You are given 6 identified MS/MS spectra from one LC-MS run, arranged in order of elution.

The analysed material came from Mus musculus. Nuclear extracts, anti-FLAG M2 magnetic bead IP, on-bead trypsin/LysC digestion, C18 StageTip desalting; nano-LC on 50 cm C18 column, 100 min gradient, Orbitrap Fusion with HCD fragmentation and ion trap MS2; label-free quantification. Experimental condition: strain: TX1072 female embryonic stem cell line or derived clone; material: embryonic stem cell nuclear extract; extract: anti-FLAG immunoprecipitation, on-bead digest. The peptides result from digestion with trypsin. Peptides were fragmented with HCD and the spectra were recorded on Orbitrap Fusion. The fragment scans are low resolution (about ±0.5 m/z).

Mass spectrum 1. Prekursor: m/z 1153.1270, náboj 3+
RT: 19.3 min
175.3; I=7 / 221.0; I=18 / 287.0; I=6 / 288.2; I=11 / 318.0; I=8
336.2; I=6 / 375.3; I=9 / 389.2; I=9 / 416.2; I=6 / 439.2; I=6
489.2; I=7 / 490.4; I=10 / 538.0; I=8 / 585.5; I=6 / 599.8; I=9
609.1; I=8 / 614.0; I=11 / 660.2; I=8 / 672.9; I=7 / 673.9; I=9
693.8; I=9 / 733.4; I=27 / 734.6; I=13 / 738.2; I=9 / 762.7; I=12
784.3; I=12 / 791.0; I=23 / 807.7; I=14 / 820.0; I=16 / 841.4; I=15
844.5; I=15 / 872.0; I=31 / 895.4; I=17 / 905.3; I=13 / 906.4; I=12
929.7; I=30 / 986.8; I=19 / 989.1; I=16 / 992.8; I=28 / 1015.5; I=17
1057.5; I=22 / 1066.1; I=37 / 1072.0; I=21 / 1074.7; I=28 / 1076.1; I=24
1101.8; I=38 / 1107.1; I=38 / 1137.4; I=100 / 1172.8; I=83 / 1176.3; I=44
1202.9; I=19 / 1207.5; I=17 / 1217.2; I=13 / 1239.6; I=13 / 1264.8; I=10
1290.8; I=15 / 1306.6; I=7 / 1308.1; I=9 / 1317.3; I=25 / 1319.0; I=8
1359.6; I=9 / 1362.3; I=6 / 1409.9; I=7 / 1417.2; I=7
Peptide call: SRSASPFPSGSEHSAQEDGSEAAASDSSEADSDSD
Estimated confidence: very likely, 90%
Protein match: RNA polymerase II-associated factor 1 homolog (Paf1, Q8K2T8)
Assigned peaks:
221.0: y2+
318.0: y3-H2O+
336.2: y3+
489.2: b5+
538.0: y5+
609.1: y6+
733.4: b7+
734.6: b7+ iso1
738.2: y7+
807.7: b16++
872.0: b17++
929.7: b18++
1066.1: b21++
1101.8: b22++
1137.4: b23++
1172.8: b24++
1264.8: b26-H2O++
1308.1: b27-H2O++
1317.3: b27++

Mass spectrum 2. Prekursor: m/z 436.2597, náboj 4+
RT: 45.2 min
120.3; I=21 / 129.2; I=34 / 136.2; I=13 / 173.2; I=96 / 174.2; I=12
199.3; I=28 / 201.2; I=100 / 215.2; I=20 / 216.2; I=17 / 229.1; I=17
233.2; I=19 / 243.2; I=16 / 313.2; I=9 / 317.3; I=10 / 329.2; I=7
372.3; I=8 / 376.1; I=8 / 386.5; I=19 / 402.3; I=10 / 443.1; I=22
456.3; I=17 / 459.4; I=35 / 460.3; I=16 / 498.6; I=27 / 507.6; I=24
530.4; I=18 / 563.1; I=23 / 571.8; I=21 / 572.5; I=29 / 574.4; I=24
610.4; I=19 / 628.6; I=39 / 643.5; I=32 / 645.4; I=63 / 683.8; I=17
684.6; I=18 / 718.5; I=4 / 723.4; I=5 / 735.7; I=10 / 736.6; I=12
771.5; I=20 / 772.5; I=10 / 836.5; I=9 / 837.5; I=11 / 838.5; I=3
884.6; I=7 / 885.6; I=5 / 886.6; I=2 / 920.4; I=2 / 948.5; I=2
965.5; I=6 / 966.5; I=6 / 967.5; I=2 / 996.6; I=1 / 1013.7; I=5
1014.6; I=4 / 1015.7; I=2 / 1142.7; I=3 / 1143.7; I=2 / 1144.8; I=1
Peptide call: SLASQLEEIKLQVRK
Estimated confidence: near certain, 99%
Protein match: Leucine zipper protein 1 (Luzp1, Q8R4U7)
Assigned peaks:
129.2: y1-H2O+
173.2: a2+
201.2: b2+
386.5: y6++
402.3: y3+
443.1: y7++
459.4: a5+
498.6: y8-H2O++
507.6: y8++
530.4: y4+
563.1: y9-H2O++
571.8: y9++
628.6: y10++
643.5: y5+
771.5: y6+ or y13++
884.6: y7+
885.6: y7+ iso1
1013.7: y8+
1142.7: y9+
1143.7: y9+ iso1

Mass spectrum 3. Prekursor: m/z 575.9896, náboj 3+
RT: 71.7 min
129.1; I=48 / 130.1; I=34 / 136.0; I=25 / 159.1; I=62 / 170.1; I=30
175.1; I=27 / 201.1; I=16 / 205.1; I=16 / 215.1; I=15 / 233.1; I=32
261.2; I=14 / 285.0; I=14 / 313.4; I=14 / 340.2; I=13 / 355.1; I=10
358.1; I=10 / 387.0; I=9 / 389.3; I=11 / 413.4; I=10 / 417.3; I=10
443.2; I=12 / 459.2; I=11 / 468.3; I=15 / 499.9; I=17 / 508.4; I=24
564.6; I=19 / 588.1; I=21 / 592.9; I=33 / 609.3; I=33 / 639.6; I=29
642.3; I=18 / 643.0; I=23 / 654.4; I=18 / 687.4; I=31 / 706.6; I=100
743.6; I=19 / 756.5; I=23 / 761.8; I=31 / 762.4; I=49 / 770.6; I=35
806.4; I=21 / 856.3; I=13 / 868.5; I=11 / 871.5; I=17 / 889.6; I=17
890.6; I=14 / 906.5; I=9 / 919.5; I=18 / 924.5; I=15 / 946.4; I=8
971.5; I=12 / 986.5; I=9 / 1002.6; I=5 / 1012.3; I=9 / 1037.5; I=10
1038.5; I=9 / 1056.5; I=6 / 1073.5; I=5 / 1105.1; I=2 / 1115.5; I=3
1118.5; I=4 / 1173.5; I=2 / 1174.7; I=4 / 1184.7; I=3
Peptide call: WQQVWLLALERQR
Estimated confidence: near certain, 99%
Protein match: Microtubule-actin cross-linking factor 1, isoforms 6/7 (Macf1, Q69ZZ9)
Assigned peaks:
159.1: imm(W)
175.1: y1+
387.0: y6++
443.2: b3+ or y7++
459.2: y3+
499.9: y8++
588.1: y4+
592.9: y9++
642.3: y10++
706.6: y11++
770.6: y12++
868.5: y7-NH3+
1184.7: y9+

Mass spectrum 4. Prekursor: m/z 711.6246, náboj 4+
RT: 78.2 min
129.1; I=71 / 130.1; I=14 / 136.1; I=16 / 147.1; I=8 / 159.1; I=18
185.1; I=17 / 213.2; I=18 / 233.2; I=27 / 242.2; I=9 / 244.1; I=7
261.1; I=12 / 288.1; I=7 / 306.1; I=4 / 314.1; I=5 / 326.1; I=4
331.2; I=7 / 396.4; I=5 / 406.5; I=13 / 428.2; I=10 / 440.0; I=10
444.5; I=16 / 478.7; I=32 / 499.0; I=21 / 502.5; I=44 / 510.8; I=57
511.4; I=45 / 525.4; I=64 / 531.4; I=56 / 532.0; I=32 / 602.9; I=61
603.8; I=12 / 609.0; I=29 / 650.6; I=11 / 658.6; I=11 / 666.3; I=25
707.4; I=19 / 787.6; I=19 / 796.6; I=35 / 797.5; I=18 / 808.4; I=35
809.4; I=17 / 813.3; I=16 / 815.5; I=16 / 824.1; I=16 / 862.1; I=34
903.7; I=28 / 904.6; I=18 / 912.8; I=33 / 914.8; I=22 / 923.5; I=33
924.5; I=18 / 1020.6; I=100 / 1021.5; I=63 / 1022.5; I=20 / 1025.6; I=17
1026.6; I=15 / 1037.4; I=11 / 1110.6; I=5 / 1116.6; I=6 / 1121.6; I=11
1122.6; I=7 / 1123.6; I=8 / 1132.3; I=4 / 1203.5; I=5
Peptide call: FLKPVELRLPHCASMTPDGWSFALK
Estimated confidence: near certain, 99%
Protein match: Zona occludens protein 1 (Tjp1, B9EHJ3)
Assigned peaks:
129.1: y1-H2O+
147.1: y1+
159.1: imm(W)
233.2: a2+
242.2: y2-H2O+
261.1: b2+
314.1: y3-NH3+
331.2: y3+
478.7: b12+++ or y4+
502.5: b13+++
510.8: y9++
531.4: b14+++
609.0: b16+++
666.3: b11++
707.4: p-H2O++++
787.6: b14-H2O++
796.6: b14++
808.4: y7+
809.4: y7+ iso1
862.1: b15++ or y23+++
903.7: b16-H2O++
912.8: b16++
923.5: y8+
924.5: y8+ iso1
1020.6: y9+
1021.5: y9+ iso1
1121.6: y10+
1122.6: y10+ iso1

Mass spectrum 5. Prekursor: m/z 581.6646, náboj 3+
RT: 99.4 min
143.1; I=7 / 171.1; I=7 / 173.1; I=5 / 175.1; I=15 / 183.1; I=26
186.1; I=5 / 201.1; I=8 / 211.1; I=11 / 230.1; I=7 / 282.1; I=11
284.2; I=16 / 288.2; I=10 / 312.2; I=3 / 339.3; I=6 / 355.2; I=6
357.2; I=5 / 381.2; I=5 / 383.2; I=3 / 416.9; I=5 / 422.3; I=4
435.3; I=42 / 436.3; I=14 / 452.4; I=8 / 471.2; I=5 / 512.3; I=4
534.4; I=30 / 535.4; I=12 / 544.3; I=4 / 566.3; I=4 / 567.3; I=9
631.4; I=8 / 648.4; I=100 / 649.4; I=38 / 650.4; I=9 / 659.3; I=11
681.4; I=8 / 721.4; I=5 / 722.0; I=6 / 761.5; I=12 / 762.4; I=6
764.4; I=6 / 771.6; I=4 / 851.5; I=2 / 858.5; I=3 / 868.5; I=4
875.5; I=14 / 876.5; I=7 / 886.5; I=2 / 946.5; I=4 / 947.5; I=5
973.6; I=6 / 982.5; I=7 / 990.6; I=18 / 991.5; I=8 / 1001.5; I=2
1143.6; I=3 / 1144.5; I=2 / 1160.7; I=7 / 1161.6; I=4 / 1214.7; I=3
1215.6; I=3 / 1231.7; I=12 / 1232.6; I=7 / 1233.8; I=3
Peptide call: LSTPIAGLDNINVFLR
Estimated confidence: near certain, 99%
Protein match: LIM domain only 7 (Lmo7, A0AAQ4VMW3)
Assigned peaks:
173.1: a2+
175.1: y1+
183.1: b2-H2O+
201.1: b2+
284.2: b3-H2O+
288.2: y2+
435.3: y3+
436.3: y3+ iso1
512.3: b5+
534.4: y4+
535.4: y4+ iso1
631.4: y5-NH3+
648.4: y5+
649.4: y5+ iso1
721.4: y13++
761.5: y6+
762.4: y6+ iso1
858.5: y7-NH3+
868.5: b9+
875.5: y7+
876.5: y7+ iso1
973.6: y8-NH3+
982.5: b10+
990.6: y8+
991.5: y8+ iso1
1143.6: y10-NH3+
1144.5: y10-NH3+ iso1
1160.7: y10+
1161.6: y10+ iso1
1214.7: y11-NH3+
1215.6: y11-NH3+ iso1
1231.7: y11+
1232.6: y11+ iso1

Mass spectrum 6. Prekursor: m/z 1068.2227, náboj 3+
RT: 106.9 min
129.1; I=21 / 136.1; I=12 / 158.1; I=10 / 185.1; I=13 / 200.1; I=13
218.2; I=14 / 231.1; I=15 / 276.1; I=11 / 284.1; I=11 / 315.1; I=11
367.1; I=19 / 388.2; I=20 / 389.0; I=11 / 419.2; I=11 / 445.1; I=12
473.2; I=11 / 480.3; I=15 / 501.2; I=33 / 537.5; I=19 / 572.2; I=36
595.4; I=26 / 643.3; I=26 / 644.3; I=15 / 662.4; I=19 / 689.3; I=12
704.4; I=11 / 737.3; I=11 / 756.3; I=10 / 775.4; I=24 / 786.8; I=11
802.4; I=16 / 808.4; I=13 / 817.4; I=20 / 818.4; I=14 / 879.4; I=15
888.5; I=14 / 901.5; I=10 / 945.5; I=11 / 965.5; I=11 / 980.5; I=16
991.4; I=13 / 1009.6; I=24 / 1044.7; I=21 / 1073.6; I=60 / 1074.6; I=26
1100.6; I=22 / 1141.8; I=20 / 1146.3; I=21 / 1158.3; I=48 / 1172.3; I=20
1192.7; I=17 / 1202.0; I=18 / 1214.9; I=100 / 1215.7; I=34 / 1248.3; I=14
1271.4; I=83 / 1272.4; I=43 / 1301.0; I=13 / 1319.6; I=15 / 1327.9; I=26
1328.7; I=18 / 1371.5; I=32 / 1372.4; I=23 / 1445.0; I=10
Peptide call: AKDFSLILDDVAITELSFSREYTAAVEAK
Estimated confidence: very likely, 90%
Protein match: Prohibitin-2 (Phb2, O35129)
Assigned peaks:
129.1: y1-H2O+
136.1: imm(Y)
158.1: b3++
200.1: b2+
218.2: y2+
315.1: b3+
388.2: b7++
445.1: b4-NH3+ or b8++
662.4: b6+
689.3: y7+
775.4: b7+
786.8: y14++
888.5: b8+
901.5: y16++
1044.7: y28+++
1100.6: y20++ or b10-H2O+
1158.3: y21++
1214.9: y22++
1271.4: y23++
1327.9: y24++
1371.5: y25++ or y12+
1445.0: y26++